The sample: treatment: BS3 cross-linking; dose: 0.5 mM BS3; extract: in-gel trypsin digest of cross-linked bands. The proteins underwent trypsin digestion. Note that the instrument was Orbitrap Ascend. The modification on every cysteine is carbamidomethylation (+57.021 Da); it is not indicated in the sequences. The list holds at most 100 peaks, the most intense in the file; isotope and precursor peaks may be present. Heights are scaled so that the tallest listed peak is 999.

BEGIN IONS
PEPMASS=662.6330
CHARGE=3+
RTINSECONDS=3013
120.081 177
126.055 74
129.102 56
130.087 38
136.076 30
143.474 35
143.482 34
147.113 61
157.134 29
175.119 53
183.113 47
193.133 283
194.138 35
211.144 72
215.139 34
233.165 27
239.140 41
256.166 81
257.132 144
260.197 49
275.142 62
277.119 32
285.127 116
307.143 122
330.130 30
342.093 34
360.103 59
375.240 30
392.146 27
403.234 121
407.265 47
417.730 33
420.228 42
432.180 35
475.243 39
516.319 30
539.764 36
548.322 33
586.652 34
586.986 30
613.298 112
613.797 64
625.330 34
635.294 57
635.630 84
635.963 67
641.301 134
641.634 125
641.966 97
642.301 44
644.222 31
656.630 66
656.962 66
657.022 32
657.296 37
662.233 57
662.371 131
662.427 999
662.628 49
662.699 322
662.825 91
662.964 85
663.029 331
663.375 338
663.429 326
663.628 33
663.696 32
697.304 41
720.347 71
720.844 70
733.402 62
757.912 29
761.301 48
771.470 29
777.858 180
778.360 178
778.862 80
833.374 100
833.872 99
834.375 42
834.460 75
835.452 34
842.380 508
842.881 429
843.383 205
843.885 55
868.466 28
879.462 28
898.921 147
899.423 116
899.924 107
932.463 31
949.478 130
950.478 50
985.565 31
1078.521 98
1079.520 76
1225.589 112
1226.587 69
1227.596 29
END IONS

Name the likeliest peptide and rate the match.
[Acetyl]-M[Oxidation]LEDDVFEDTANKICK
Certainty: 90%

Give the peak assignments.
842.380: y14^2, 842.881: y14^2 iso1, 843.383: y14^2 iso2, 777.858: y13^2, 778.360: y13^2 iso1, 120.081: Imm-F, 898.921: y15^2, 641.301: precursor-CH4SO^3, 949.478: y8, 641.634: precursor-CH4SO^3 iso1, 307.143: y2, 285.127: b2-H2O, 899.423: y15^2 iso1, 613.298: y10^2, 1225.589: y10, 899.924: y15^2 iso2, 833.374: y14-H2O^2, 833.872: y14-H2O^2 iso1, 1078.521: y9, 641.966: precursor-CH4SO^3 iso2, 778.862: y13^2 iso2, 1079.520: y9 iso1, 720.347: y12^2, 720.844: y12^2 iso1, 1226.587: y10 iso1, 656.630: precursor-H2O^3, 656.962: precursor-H2O^3 iso1, 613.797: y10^2 iso1, 275.142: a2, 733.402: y6, 147.113: y1, 360.103: internal EDD, 129.102: y1-H2O, 843.885: y14^2 iso3, 950.478: y8 iso1, 761.301: b6, 642.301: precursor-CH4SO^3 iso3, 420.228: y3, 834.375: y14-H2O^2 iso2, 697.304: b6-CH4SO, 239.140: b2-CH4SO, 475.243: y8^2, 130.087: y1-NH3, 657.296: precursor-H2O^3 iso2, 539.764: y9^2, 432.180: b3, 342.093: internal EDD-H2O, 417.730: y7^2, 548.322: y4, 277.119: internal FE, 644.222: b5-H2O, 330.130: internal DDV, 1227.596: y10 iso2, 392.146: internal FED

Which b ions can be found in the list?
b3 and b6.

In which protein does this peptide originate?
Chromosome condensation protein dpy-27 (dpy-27, P48996), residues 1112 to 1127.